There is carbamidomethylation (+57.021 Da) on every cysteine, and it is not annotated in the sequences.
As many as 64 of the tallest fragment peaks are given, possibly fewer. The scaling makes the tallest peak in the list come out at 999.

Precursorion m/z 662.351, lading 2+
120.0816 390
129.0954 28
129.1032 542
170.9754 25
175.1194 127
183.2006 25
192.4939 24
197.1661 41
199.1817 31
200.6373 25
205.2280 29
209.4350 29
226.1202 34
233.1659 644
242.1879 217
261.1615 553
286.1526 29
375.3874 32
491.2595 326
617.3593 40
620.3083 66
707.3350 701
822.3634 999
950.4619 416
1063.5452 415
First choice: FLLKDSETSQR
Assignment confidence: 0.99
Modifications: none
Chemical formula: C57H94N16O20
Intensity explained: 84%
Bond coverage: 7 of 10
Protein: Serine hydroxymethyltransferase, mitochondrial (SHMT2, P34897)
Protein positions: 471-481
Order not fixed by the main ion series: F1-L2, T8-Q10
Assignments:
120.0816 390 imm. F
129.0954 28 none
129.1032 542 none
170.9754 25 none
175.1194 127 y1
183.2006 25 none
192.4939 24 none
197.1661 41 none
199.1817 31 none
200.6373 25 none
205.2280 29 none
209.4350 29 none
226.1202 34 none
233.1659 644 a2
242.1879 217 internal LK
261.1615 553 b2
286.1526 29 y2-NH3
375.3874 32 none
491.2595 326 y4
617.3593 40 none
620.3083 66 y5
707.3350 701 y6
822.3634 999 y7
950.4619 416 y8
1063.5452 415 y9

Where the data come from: The sample derives from Homo sapiens. Fragmentation method: HCD.